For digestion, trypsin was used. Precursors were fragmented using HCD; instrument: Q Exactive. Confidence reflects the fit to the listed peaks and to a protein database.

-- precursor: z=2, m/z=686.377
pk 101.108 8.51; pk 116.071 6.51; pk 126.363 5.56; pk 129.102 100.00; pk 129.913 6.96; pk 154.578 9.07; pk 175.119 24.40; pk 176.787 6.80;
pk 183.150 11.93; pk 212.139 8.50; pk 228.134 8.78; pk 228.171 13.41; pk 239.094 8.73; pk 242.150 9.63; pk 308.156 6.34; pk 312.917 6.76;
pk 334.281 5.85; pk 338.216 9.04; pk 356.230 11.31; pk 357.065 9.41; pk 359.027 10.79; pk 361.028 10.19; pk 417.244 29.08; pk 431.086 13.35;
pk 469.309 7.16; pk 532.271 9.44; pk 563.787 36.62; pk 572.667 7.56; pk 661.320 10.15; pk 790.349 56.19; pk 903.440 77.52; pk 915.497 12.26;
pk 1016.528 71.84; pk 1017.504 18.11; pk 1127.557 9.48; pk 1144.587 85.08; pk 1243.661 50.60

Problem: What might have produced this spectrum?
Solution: {"KVQLIEEDLER": "very high"}

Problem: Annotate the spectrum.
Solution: 175.119 -> y1; 417.244 -> y3; 532.271 -> y4; 661.320 -> y5; 790.349 -> y6; 903.440 -> y7; 1016.528 -> y8; 1144.587 -> y9; 1243.661 -> y10; 228.171 -> b2; 356.230 -> b3; 469.309 -> b4; 1127.557 -> y9-NH3; 563.787 -> y9-H2O²⁺; 338.216 -> b3-H2O; 101.108 -> a1; 228.134 -> int. VQ; 242.150 -> int. QL

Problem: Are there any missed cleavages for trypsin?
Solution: Yes, 1; the enzyme did not cut after K1.

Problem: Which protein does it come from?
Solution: Uncharacterized protein (ANN_18862, A0ABQ8SRB8), residues 99 to 109 (shared; other genes: 1).